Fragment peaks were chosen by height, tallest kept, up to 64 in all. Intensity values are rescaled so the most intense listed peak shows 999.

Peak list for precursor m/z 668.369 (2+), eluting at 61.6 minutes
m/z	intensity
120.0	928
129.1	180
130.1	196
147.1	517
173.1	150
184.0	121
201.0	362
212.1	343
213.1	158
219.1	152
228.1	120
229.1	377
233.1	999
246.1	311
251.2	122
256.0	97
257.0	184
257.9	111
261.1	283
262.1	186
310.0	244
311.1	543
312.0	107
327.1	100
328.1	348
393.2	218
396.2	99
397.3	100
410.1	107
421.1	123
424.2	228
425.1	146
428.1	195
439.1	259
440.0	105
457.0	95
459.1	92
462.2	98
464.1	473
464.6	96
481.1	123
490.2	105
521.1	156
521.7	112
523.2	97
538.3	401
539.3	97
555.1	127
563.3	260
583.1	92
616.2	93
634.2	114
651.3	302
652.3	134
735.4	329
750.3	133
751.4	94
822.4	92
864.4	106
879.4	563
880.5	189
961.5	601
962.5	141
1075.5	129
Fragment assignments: y1 +K at 147.1, y2 +Y at 310.0, y3 +E at 439.1, y4 +V at 538.3, y5 +I at 651.3, y6 +V at 750.3, y7 +N at 864.4, y8 +P at 961.5, y9 +N at 1075.5, b2 +LF at 261.1, y1-H2O at 129.1, y1-NH3 at 130.1, b8-H2O at 879.4, a2 at 233.1, F immonium at 120.0, y3 13C at 440.0, y4 13C at 539.3, y5 13C at 652.3, y8 13C at 962.5
Assignment: LFNPNVIVEYK (almost certain, 99%)
Calculated monoisotopic mass: 1334.7234 Da
Intensity explained: 44%
Bonds covered: 9 of 10
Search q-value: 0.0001
Observed mass: 1334.723 Da
Order not fixed by the main ion series: L1-F2

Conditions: The enzyme used for digestion was trypsin. Fragmentation method: HCD. Fragment m/z values are accurate only to about 0.5.